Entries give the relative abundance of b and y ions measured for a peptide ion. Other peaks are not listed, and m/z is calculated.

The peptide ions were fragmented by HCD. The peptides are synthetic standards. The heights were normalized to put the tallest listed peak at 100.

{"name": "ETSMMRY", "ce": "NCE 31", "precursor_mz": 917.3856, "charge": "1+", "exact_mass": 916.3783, "peaks": [[231.098, 18, "b2"], [318.130, 83, "b3"], [338.182, 25, "y2"], [449.170, 38, "b4"], [469.223, 17, "y3"], [580.211, 9, "b5"], [600.263, 16, "y4"], [687.295, 46, "y5"], [736.312, 100, "b6"], [788.343, 92, "y6"]]}

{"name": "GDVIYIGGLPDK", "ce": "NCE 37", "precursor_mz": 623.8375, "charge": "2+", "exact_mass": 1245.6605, "peaks": [[147.113, 11, "y1"], [173.056, 5, "b2"], [262.140, 14, "y2"], [272.124, 40, "b3"], [359.193, 100, "y3"], [385.208, 6, "b4"], [472.277, 6, "y4"], [529.298, 4, "y5"], [548.271, 2, "b5"], [586.320, 30, "y6"], [699.404, 19, "y7"], [862.467, 22, "y8"], [975.551, 6, "y9"]]}

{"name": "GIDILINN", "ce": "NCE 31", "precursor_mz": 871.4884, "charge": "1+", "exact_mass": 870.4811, "peaks": [[133.061, 3, "y1"], [171.113, 6, "b2"], [247.104, 27, "y2"], [286.140, 64, "b3"], [360.188, 9, "y3"], [399.224, 100, "b4"], [473.272, 4, "y4"], [512.308, 57, "b5"], [625.392, 7, "b6"]]}

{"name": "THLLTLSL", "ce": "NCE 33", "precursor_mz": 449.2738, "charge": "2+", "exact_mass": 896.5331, "peaks": [[110.071, 9, "Imm-H"], [132.102, 100, "y1"], [219.134, 100, "y2"], [239.114, 80, "b2"], [352.198, 85, "b3"], [465.282, 42, "b4"], [566.330, 53, "b5"], [679.414, 20, "b6"]]}

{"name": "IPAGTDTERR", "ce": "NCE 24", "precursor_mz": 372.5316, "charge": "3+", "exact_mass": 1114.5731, "peaks": [[166.114, 1, "y2 2+"], [175.119, 3, "y1"], [211.144, 2, "b2"], [281.159, 13, "y4 2+"], [331.220, 3, "y2"], [417.707, 20, "y7 2+"], [453.225, 60, "y8 2+"], [501.752, 100, "y9 2+"], [561.310, 2, "y4"]]}

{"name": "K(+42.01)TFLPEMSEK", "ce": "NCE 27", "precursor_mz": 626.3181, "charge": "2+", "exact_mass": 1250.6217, "peaks": [[147.113, 6, "y1"], [272.160, 34, "b2"], [363.187, 7, "y3"], [419.229, 36, "b3"], [494.228, 6, "y4"], [532.313, 13, "b4"], [623.271, 2, "y5"], [720.323, 100, "y6"], [833.407, 26, "y7"], [980.476, 86, "y8"], [1081.523, 23, "y9"]]}